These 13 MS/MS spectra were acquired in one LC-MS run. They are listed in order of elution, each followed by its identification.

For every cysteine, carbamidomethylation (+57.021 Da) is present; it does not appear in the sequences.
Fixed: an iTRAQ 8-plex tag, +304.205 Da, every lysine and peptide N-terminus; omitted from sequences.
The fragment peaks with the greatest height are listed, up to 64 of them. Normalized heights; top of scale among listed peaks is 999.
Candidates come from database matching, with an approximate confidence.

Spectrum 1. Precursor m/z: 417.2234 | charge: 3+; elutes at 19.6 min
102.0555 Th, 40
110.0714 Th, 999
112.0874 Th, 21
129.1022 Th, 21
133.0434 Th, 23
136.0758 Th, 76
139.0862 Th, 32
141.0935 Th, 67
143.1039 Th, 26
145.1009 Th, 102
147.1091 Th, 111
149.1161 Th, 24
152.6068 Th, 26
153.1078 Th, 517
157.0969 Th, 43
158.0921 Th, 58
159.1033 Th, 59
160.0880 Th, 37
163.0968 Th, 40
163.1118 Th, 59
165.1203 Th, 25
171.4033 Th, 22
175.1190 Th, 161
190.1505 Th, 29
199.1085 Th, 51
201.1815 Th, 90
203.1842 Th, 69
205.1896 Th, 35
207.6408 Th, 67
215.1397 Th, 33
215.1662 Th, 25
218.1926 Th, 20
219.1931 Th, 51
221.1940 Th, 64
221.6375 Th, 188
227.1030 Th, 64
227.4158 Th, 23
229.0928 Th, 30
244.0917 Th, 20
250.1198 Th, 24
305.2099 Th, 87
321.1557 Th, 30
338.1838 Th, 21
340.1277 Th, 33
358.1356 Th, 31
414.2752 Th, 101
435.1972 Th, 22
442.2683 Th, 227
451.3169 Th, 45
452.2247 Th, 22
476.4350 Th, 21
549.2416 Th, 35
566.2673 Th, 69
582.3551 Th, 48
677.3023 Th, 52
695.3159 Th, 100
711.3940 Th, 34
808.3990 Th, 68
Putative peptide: HLENNYR - high
Molecular formula: C47[13C]7H84N17[15N]O16; Monoisotopic mass: 1248.6518 Da
Assignments:
mz,ion
110.0714,imm. H
442.2683,b1+
221.6375,b1++
175.1190,y1+
414.2752,a1+
695.3159,y5+
305.2099,whole tag
136.0758,imm. Y
566.2673,y4+
808.3990,y6+
158.0921,y1-NH3+
677.3023,y5-H2O+
102.0555,imm. E
549.2416,y4-NH3+
340.1277,internal ENN-H2O
358.1356,internal ENN
229.0928,internal NN
321.1557,y2-NH3+
452.2247,y3+
435.1972,y3-NH3+
338.1838,y2+
112.0874,imm. R-NH3
244.0917,internal EN

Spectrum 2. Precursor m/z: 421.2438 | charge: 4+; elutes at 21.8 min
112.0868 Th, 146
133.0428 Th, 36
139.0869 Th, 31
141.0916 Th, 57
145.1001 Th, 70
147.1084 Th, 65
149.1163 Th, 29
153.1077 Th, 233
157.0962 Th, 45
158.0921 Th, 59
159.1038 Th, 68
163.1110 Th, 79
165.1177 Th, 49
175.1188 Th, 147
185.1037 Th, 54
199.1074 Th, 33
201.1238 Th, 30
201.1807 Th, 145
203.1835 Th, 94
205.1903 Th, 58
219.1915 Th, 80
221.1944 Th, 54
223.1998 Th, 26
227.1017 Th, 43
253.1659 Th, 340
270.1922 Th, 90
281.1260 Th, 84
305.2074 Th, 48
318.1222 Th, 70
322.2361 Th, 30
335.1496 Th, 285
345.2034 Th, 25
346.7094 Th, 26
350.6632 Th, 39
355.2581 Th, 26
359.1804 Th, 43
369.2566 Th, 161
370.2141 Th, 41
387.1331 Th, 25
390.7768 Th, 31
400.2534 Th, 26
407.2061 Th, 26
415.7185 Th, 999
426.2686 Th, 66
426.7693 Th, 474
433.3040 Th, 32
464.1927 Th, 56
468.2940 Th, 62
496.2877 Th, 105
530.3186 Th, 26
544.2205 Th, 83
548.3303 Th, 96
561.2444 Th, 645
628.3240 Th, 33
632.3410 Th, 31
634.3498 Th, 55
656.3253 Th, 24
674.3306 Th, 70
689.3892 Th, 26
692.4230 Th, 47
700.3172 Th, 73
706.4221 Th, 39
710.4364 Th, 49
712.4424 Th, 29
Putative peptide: KDIRPECR - high
Molecular formula: C57[13C]14H124N22[15N]2O20S; Monoisotopic mass: 1680.9555 Da
Assignments:
mz,ion
415.7185,y6++
561.2444,y4+
426.7693,b2++
335.1496,y2+
369.2566,b1++
175.1188,y1+
112.0868,imm. R-NH3
496.2877,internal IRPE
270.1922,internal IR
281.1260,y4++
544.2205,y4-NH3+
700.3172,y5-NH3+
318.1222,y2-NH3+
158.0921,y1-NH3+
464.1927,y3+
359.1804,y5++
227.1017,internal PE
350.6632,y5-NH3++
133.0428,imm. C(cam)
199.1074,internal PE-CO
407.2061,y6-NH3++
387.1331,internal PEC

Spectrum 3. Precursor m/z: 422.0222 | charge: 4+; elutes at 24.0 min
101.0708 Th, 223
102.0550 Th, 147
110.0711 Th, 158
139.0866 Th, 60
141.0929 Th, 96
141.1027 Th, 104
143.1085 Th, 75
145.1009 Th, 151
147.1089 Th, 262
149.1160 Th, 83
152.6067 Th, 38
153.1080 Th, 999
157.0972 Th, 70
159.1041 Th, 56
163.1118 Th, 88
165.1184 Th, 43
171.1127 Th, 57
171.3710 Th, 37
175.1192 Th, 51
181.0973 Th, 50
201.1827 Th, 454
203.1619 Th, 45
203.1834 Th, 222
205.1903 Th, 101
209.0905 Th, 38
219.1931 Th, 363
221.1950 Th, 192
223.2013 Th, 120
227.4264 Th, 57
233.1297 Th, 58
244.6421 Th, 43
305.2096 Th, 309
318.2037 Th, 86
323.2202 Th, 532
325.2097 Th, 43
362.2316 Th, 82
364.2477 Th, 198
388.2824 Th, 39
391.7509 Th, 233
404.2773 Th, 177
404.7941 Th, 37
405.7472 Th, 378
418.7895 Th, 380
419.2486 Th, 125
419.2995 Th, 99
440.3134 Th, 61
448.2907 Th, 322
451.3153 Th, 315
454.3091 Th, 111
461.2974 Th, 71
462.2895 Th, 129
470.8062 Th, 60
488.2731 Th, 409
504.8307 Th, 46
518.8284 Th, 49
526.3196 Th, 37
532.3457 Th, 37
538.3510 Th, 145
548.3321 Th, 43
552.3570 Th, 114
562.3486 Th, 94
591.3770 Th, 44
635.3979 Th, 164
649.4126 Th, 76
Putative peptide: VKAEPTK - fairly high
Molecular formula: C55[13C]21H133N18[15N]3O20; Monoisotopic mass: 1684.0651 Da
Assignments:
mz,ion
418.7895,b2++
451.3153,y1+
305.2096,whole tag
404.2773,b1+
102.0550,imm. E
552.3570,y2+
454.3091,b3++
649.4126,y3+
518.8284,b4++
325.2097,y3++

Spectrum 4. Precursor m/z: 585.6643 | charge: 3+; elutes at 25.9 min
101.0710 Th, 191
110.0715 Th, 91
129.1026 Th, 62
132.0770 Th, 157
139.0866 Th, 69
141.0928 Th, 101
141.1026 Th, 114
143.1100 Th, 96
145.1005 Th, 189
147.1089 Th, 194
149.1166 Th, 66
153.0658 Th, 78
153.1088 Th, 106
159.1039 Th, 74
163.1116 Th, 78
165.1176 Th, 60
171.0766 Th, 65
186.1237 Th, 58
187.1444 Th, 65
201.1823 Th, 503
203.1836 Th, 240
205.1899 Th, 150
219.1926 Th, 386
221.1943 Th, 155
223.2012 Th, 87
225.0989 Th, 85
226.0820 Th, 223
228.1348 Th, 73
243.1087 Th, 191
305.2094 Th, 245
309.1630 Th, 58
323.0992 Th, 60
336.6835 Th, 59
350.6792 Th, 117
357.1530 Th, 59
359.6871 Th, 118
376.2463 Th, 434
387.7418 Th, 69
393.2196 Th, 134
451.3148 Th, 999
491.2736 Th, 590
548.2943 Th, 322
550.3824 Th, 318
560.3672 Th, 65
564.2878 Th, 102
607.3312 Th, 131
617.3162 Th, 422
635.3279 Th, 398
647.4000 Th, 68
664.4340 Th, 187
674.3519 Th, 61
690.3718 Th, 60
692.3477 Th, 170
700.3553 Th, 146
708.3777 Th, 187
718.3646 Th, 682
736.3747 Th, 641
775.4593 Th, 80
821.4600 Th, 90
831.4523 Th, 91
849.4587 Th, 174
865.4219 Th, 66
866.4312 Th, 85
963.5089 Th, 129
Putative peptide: ADGSTINQNVK - high
Molecular formula: C60[13C]14H127N21[15N]2O25; Monoisotopic mass: 1753.9784 Da
Assignments:
mz,ion
451.3148,y1+
718.3646,b5-H2O+
736.3747,b5+
491.2736,b2+
376.2463,b1+
617.3162,b4-H2O+
635.3279,b4+
548.2943,b3+
550.3824,y2+
305.2094,whole tag
101.0710,imm. Q
243.1087,internal NQ
664.4340,y3+
708.3777,a5+
849.4587,b6+
607.3312,a4+
963.5089,b7+
831.4523,b6-H2O+
821.4600,a6+
775.4593,y4-NH3+
228.1348,internal IN
647.4000,y3-NH3+
690.3718,y10++
357.1530,internal NQN

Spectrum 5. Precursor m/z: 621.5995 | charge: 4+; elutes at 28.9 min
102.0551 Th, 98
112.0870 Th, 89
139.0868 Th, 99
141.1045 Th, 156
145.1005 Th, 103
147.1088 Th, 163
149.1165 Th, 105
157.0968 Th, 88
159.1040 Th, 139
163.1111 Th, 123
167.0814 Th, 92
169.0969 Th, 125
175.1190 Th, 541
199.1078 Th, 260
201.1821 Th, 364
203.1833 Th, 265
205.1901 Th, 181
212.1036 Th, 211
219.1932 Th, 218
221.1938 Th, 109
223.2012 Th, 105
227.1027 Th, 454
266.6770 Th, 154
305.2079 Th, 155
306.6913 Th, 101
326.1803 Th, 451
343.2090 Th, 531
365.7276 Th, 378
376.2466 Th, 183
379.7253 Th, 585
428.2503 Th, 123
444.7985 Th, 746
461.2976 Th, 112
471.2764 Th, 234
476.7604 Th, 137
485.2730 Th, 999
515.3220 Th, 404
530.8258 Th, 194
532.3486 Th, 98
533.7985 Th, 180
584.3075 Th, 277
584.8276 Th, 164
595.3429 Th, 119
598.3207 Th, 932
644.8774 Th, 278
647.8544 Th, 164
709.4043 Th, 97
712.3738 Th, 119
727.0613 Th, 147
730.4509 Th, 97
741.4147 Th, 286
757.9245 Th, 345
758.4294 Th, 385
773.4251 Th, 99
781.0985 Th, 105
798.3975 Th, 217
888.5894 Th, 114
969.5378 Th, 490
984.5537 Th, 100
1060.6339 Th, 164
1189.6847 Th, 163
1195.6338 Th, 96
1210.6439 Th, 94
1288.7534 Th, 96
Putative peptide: ARPEPNPEVEGDLKPAR - high
Molecular formula: C94[13C]14H179N31[15N]2O33; Monoisotopic mass: 2482.3753 Da
Assignments:
mz,ion
485.2730,b6++
598.3207,b8++
444.7985,y5++
379.7253,b4++
175.1190,y1+
343.2090,y3+
969.5378,b6+
227.1027,internal PE
326.1803,y3-NH3+
515.3220,b2-NH3+
758.4294,y11++ iso1
757.9245,y11++
741.4147,b4-NH3+
644.8774,y9++
199.1078,internal PE-CO
798.3975,b12++
212.1036,internal PN
530.8258,y7++
376.2466,b1+
533.7985,b7++
647.8544,b9++
1060.6339,y7+
1189.6847,y8+
266.6770,b2++
476.7604,b6-NH3++
169.0969,internal PA
428.2503,b5++
595.3429,y8++
712.3738,b10++
888.5894,y5+
306.6913,b3-NH3++
102.0551,imm. E
532.3486,b2+
709.4043,y10++
1288.7534,y9+
1195.6338,b8+
112.0870,imm. R-NH3

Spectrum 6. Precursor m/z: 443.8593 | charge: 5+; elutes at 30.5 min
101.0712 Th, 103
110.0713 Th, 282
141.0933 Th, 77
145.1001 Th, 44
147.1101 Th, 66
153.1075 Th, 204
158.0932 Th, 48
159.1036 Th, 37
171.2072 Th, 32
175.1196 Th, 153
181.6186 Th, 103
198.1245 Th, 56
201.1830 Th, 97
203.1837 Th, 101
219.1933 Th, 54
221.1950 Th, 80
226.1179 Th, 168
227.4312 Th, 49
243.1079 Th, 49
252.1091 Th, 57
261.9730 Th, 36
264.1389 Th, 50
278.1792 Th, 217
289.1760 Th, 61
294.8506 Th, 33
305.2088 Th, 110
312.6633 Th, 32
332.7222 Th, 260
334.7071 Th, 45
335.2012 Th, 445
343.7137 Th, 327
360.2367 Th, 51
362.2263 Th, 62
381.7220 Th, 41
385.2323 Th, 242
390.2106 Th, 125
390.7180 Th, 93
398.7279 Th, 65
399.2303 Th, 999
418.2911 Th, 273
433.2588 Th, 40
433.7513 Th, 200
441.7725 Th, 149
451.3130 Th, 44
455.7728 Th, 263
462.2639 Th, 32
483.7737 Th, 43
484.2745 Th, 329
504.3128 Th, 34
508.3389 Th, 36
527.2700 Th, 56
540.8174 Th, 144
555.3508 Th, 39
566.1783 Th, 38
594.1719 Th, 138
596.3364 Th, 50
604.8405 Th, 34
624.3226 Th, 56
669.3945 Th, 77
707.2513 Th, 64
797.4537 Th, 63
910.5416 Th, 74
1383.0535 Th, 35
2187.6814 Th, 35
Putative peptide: IHNQIPQITSDGKR - high
Molecular formula: C82[13C]14H163N29[15N]2O28; Monoisotopic mass: 2214.2694 Da
Assignments:
mz,ion
399.2303,b4++
335.2012,b3++
484.2745,y6++
110.0713,imm. H
418.2911,b1+
455.7728,b5++
332.7222,y3++
278.1792,b2++
433.7513,y5++
226.1179,internal PQ
175.1196,y1+
540.8174,y7++
305.2088,whole tag
101.0712,imm. Q
390.7180,b4-NH3++
669.3945,b3+
910.5416,b5+
797.4537,b4+
252.1091,internal HN
198.1245,internal PQ-CO
596.3364,y8-NH3++
243.1079,internal NQ
158.0932,y1-NH3+
381.7220,y4-NH3++
555.3508,b2+
604.8405,y8++

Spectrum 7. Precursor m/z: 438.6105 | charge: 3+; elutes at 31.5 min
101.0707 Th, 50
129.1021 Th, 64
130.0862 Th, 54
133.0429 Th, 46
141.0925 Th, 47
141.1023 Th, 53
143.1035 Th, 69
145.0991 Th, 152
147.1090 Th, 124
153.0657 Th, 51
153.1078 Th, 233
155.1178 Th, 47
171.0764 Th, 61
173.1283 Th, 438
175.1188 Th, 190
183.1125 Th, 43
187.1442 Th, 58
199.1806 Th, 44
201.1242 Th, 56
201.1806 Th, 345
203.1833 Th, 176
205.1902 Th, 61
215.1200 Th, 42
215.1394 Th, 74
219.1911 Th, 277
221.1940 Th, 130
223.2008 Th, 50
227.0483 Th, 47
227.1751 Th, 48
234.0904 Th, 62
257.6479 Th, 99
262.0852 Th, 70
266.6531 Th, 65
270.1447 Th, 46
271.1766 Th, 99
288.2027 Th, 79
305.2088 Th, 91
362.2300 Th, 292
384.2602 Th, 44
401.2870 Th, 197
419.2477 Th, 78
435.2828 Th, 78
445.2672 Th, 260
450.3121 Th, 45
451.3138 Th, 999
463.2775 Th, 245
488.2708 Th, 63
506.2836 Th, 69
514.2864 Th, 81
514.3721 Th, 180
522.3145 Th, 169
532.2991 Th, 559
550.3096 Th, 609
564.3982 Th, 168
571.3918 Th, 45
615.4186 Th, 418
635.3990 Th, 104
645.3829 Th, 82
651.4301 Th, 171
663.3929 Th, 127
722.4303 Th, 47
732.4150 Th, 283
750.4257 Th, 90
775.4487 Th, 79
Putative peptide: GTSLSIK - high
Molecular formula: C44[13C]14H104N14[15N]2O17; Monoisotopic mass: 1312.8176 Da
Assignments:
mz,ion
451.3138,y1+
550.3096,b3+
532.2991,b3-H2O+
362.2300,b1+
732.4150,b5-H2O+
445.2672,b2-H2O+
463.2775,b2+
651.4301,y3+
522.3145,a3+
564.3982,y2+
663.3929,b4+
635.3990,a4+
305.2088,whole tag
750.4257,b5+
645.3829,b4-H2O+
435.2828,a2+
722.4303,a5+

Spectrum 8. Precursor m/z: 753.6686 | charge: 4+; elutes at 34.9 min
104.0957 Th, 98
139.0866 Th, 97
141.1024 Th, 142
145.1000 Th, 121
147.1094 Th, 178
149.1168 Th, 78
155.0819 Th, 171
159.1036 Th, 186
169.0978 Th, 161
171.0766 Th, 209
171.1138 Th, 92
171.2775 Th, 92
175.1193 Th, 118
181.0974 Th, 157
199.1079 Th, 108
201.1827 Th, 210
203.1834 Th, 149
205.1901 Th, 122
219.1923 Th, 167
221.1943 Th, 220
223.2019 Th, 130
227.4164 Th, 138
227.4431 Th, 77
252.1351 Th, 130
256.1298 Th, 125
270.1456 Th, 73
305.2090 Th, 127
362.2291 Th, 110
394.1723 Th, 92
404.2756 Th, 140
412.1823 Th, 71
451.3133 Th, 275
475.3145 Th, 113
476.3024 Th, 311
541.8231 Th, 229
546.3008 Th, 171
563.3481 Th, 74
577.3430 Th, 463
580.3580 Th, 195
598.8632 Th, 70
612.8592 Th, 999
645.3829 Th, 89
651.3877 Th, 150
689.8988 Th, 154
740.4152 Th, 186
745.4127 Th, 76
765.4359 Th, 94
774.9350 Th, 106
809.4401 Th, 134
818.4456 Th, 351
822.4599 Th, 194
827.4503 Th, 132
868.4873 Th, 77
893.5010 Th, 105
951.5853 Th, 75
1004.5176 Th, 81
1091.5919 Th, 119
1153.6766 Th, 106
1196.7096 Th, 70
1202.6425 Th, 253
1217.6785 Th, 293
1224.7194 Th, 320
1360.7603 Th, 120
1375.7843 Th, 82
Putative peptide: VKDMAAPGTSSVPAPTAGNAEK - high
Molecular formula: C109[13C]21H219N34[15N]3O41S; Monoisotopic mass: 3010.6525 Da
Assignments:
mz,ion
612.8592,b6++
577.3430,b5++
818.4456,b11-H2O++
1224.7194,b6+
476.3024,b3++
451.3133,y1+
541.8231,b4++
580.3580,y2+
822.4599,y5+
740.4152,b9++
546.3008,y8++
155.0819,internal PG
169.0978,internal AP
181.0974,internal PT-H2O
689.8988,b8++
651.3877,y3+
141.1024,internal AP-CO
404.2756,b1+
827.4503,b11++
305.2090,whole tag
256.1298,internal PGT
1360.7603,b8-H2O+
1091.5919,y8+
199.1079,internal PT
774.9350,b10-H2O++
1153.6766,b5+
893.5010,y6+
765.4359,y4+
868.4873,b12-NH3++
951.5853,b3+

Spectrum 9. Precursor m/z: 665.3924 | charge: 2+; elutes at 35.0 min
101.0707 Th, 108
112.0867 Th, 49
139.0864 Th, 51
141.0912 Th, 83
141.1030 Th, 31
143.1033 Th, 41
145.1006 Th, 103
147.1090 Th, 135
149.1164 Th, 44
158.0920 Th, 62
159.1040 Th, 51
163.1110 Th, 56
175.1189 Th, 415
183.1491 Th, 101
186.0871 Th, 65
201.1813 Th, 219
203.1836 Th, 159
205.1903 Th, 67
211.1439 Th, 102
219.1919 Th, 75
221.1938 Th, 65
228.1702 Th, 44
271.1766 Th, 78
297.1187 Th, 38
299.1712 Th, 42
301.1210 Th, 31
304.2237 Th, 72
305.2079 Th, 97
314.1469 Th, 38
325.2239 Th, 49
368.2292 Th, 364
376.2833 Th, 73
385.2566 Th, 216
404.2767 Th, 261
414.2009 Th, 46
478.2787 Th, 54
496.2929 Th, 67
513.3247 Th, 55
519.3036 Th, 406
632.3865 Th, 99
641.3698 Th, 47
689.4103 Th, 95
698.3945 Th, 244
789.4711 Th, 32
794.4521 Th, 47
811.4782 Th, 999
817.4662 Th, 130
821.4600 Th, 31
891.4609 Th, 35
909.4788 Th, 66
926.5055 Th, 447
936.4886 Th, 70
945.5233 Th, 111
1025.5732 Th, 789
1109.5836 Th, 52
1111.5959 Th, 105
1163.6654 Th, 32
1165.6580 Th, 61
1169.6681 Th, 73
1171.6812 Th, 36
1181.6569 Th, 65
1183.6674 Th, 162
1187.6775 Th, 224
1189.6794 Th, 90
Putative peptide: VDLGQQPLR - high
Molecular formula: C51[13C]7H100N17[15N]O17; Monoisotopic mass: 1328.7719 Da
Assignments:
mz,ion
811.4782,y7+
1025.5732,b7-NH3+
926.5055,y8+
175.1189,y1+
519.3036,b2+
368.2292,y3-NH3+
404.2767,b1+
698.3945,y6+
385.2566,y3+
817.4662,b5+
945.5233,b6+
101.0707,imm. Q
211.1439,internal PL
183.1491,internal PL-CO
632.3865,b3+
689.4103,b4+
271.1766,y2-NH3+
376.2833,a1+
496.2929,y4-NH3+
909.4788,y8-NH3+
186.0871,internal GQ
158.0920,y1-NH3+
112.0867,imm. R-NH3
794.4521,y7-NH3+
641.3698,y5+
299.1712,internal LGQ
314.1469,internal GQQ
789.4711,a5+

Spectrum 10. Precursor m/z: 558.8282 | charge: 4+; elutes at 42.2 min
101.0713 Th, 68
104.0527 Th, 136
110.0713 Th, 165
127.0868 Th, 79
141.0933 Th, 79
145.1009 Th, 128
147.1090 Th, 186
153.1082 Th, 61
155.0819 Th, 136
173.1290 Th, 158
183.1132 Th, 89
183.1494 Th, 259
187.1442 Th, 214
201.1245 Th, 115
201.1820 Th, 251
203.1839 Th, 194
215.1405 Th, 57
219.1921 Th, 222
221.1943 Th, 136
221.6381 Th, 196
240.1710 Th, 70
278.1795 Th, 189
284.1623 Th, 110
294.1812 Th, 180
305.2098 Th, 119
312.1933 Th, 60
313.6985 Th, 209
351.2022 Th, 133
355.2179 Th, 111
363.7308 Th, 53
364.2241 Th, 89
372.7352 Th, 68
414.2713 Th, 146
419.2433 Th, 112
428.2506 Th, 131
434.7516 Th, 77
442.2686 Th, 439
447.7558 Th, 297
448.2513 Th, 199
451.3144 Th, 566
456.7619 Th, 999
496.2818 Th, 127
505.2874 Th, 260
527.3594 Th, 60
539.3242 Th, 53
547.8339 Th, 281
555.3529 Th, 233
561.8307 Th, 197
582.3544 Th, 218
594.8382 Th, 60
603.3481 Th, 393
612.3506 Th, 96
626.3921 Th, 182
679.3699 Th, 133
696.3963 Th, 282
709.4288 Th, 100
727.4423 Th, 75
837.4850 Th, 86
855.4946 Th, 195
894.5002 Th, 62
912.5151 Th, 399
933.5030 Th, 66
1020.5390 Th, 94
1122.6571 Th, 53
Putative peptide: HLATQGPITVTINMK - high
Molecular formula: C85[13C]14H170N26[15N]2O27S; Monoisotopic mass: 2231.2921 Da
Assignments:
mz,ion
456.7619,b6++
451.3144,y1+
442.2686,b1+
912.5151,b6+
603.3481,b9-H2O++
447.7558,b6-H2O++
696.3963,y3+
505.2874,b7++
555.3529,b2+
582.3544,y2+
313.6985,b3++
448.2513,b6-NH3++
561.8307,b8++
221.6381,b1++
855.4946,b5+
278.1795,b2++
626.3921,b3+
110.0713,imm. H
173.1290,internal TV-CO
414.2713,a1+
104.0527,imm. M
155.0819,internal GP
679.3699,y3-NH3+
428.2506,b5++
496.2818,b7-H2O++
305.2098,whole tag
201.1245,internal TV
419.2433,b5-H2O++
355.2179,b4-H2O++
709.4288,b4-H2O+
612.3506,b9++
364.2241,b4++
183.1132,internal TV-H2O
837.4850,b5-H2O+
127.0868,internal GP-CO
727.4423,b4+
101.0713,imm. Q
894.5002,b6-H2O+
527.3594,a2+
1122.6571,b8+

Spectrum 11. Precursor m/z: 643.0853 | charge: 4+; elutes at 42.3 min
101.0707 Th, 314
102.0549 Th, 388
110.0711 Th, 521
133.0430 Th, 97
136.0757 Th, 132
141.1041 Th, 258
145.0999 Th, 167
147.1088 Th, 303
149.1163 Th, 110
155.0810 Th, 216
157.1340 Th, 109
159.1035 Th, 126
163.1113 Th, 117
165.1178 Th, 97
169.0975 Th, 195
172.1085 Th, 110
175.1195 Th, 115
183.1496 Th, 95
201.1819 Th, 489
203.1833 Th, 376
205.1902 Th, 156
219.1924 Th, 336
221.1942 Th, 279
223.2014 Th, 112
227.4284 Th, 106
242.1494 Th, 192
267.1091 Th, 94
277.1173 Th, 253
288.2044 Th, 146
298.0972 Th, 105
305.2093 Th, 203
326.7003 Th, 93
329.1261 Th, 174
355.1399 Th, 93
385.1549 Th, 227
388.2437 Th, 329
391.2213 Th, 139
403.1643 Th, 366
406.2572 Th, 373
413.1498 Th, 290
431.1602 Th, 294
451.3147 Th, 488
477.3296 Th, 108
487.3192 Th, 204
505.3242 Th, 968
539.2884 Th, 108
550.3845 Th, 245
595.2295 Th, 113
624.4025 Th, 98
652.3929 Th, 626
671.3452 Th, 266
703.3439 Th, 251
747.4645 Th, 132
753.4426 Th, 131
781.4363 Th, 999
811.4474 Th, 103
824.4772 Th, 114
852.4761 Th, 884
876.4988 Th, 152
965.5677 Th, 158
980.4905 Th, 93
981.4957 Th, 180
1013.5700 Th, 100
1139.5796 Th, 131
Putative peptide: TVFEALQAPACHENM(ox)VK - high
Molecular formula: C98[13C]14H181N29[15N]2O33S2; Monoisotopic mass: 2568.3290 Da
Assignments:
mz,ion
781.4363,b4+
505.3242,b2+
852.4761,b5+
652.3929,b3+
110.0711,imm. H
451.3147,y1+
102.0549,imm. E
406.2572,b1+
101.0707,imm. Q
671.3452,y9-CH4SO++
703.3439,y9++
550.3845,y2+
487.3192,b2-H2O+
305.2093,whole tag
329.1261,internal PAC
965.5677,b6+
747.4645,y4-CH4SO+
753.4426,a4+
824.4772,a5+
595.2295,internal PACHE
539.2884,y6++
477.3296,a2+
1013.5700,y6-CH4SO+
624.4025,a3+
133.0430,imm. C(cam)

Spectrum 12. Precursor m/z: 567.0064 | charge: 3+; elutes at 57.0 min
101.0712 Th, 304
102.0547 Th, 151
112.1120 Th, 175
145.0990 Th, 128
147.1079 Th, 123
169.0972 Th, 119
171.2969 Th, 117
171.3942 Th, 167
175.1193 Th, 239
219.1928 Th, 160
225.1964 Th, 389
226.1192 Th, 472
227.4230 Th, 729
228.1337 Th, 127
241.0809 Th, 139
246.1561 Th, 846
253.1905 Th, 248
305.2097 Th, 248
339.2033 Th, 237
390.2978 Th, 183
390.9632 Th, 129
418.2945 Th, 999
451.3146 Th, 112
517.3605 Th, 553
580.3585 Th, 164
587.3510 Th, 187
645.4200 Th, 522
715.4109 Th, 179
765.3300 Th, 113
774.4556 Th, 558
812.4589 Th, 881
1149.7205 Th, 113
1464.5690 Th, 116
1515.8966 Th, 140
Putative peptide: IVQEIPQLLDAR - high
Molecular formula: C69[13C]7H131N20[15N]O22; Monoisotopic mass: 1697.9983 Da
Assignments:
mz,ion
418.2945,b1+
812.4589,y7+
246.1561,y2+
774.4556,b4+
517.3605,b2+
645.4200,b3+
226.1192,internal PQ
101.0712,imm. Q
305.2097,whole tag
175.1193,y1+
339.2033,internal IPQ
587.3510,y5+
390.2978,a1+
715.4109,y6+
102.0547,imm. E
228.1337,internal VQ

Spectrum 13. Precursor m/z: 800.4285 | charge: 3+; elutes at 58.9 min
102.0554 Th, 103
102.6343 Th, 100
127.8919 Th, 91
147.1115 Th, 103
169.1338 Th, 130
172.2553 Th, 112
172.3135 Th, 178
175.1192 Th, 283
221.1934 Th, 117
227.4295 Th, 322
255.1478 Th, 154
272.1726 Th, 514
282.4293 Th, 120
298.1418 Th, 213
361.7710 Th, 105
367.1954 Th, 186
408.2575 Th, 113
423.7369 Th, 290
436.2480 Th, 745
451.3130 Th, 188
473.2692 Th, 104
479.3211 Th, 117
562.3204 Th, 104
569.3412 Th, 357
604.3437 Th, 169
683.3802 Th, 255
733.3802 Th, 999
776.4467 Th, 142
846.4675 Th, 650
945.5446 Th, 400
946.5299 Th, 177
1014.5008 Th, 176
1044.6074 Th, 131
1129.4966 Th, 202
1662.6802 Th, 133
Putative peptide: MPAEIVVLLDSEDNPSLPR - high
Molecular formula: C98[13C]7H175N26[15N]O34S; Monoisotopic mass: 2398.2721 Da
Assignments:
mz,ion
733.3802,b4+
436.2480,b1+
846.4675,b5+
272.1726,y2+
945.5446,b6+
569.3412,y5+
175.1192,y1+
683.3802,y6+
298.1418,internal PAE
1129.4966,y10+
1014.5008,y9+
604.3437,b3+
255.1478,y2-NH3+
1044.6074,b7+
408.2575,a1+
102.0554,imm. E

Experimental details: Organism: Capra hircus. Conditions of this sample: strain: Anhui white goat; material: ovary; itraq mix: prepubertal and pubertal ovaries. Digestion: trypsin. Analysis was carried out on Q Exactive HF.